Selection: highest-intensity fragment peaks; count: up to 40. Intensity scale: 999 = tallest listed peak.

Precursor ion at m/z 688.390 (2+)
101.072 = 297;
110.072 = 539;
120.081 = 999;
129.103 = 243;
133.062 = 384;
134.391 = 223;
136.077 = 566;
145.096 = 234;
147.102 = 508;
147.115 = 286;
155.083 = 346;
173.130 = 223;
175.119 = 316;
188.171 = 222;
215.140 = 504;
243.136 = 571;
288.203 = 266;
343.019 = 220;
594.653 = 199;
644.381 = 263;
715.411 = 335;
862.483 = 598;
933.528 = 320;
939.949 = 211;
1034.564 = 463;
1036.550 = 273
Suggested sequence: ELVTAFAIAGDLR
Chance of being right: 90%
PTMs: none; Elemental formula: C62H102N16O19; Monoisotopic mass: 1374.7507 Da; Intensity explained: 48%; Cleavages seen: 8 of 12; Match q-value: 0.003; From protein: Aconitate hydratase, mitochondrial (ACO1, P19414); Position in protein: 491-503; Species: Saccharomyces cerevisiae; Measured neutral mass: 1374.765 Da; Termini: one end was not made by the enzyme; Order not fixed by the main ion series: E1-L2, I8-D11
Matched peaks: 175.119 = y1 | 288.203 = y2 | 644.381 = y6 | 715.411 = y7 | 862.483 = y8 | 933.528 = y9 | 1034.564 = y10 | 243.136 = b2 | 215.140 = a2 | 120.081 = imm(F)

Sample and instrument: Species: Saccharomyces cerevisiae. The proteins had been digested by trypsin. Precursor fragmentation: HCD.